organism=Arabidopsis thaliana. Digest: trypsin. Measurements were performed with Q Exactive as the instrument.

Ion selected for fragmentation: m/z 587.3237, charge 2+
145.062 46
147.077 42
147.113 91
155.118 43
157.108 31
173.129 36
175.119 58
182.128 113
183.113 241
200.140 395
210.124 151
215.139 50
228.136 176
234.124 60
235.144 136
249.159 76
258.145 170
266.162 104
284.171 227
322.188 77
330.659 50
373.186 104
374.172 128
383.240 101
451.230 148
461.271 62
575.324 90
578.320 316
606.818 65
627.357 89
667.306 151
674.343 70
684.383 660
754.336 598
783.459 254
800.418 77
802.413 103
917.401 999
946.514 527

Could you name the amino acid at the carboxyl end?
It is lysine (K).

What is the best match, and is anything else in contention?
1) QVYVGPFVHK [almost certain, 99%]

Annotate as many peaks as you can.
ion	m/z
y_1	147.113
a_2	200.140
b_2-H2O	210.124
b_2	228.136
y_2-H2O	266.162
y_2	284.171
b_3-H2O	373.186
b_3-NH3	374.172
y_3	383.240
p-H2O^2	578.320
y_5	627.357
y_6	684.383
y_7	783.459
y_8	946.514

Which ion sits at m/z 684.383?
mz=684.383; ion=y_6; description=the last 6 residues (GPFVHK), charge 1+

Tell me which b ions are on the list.
b2.

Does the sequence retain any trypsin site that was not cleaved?
It has none.

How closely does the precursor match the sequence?
Using the theoretical m/z of 587.3244, one obtains an error of -1.2 ppm.